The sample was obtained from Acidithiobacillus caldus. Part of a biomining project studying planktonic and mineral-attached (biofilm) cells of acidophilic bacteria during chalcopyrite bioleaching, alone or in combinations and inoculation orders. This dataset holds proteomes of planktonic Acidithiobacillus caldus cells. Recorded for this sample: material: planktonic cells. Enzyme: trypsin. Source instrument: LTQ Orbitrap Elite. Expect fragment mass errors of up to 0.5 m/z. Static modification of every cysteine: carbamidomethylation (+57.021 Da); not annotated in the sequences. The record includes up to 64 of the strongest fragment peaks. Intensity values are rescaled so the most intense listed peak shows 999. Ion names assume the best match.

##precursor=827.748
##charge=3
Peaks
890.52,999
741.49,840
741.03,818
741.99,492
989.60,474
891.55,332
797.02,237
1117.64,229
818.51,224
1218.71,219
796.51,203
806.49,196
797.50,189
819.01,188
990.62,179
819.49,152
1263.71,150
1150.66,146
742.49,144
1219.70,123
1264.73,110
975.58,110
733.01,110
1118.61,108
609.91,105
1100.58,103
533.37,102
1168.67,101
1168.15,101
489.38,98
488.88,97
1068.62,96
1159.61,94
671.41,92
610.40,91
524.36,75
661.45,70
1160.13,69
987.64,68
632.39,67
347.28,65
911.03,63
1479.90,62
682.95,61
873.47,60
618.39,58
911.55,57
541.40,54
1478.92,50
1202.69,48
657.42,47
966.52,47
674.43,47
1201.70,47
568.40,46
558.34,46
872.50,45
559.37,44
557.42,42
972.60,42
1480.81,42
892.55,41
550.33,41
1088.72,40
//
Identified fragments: 890.52 (y8), 989.60 (y9), 891.55 (y8 iso1), 1117.64 (y10), 1218.71 (y11), 796.51 (b14(2+)), 990.62 (y9 iso1), 1263.71 (b11), 1150.66 (b10), 1219.70 (y11 iso1), 1264.73 (b11 iso1), 609.91 (y11(2+)), 1100.58 (y10-NH3), 533.37 (y5), 1168.15 (b21(2+)), 671.41 (b6), 661.45 (y6), 987.64 (b9), 632.39 (b11(2+)), 347.28 (y3), 911.03 (b16(2+)), 682.95 (b12(2+)), 873.47 (y8-NH3), 657.42 (y12-H2O(2+)), 1201.70 (y11-NH3), 872.50 (y8-H2O), 557.42 (b5), 972.60 (y9-NH3)
Putative peptide: VTKVENGQMYITQVNDQGETVK (0.99)
Molecular formula: C105H173N29O38S; Calculated monoisotopic mass: 2480.2217 Da; Explained intensity: 45%; Bonds covered: 12 of 21; From protein: Sulfide-quinone reductase (BAE27_14210, A0A1E7YUC4); Species: Acidithiobacillus caldus; Observed mass: 2480.222 Da; Order not shown by the fragments: V1-E5, G7-M9, N15-D16, G18-E19, T20-V21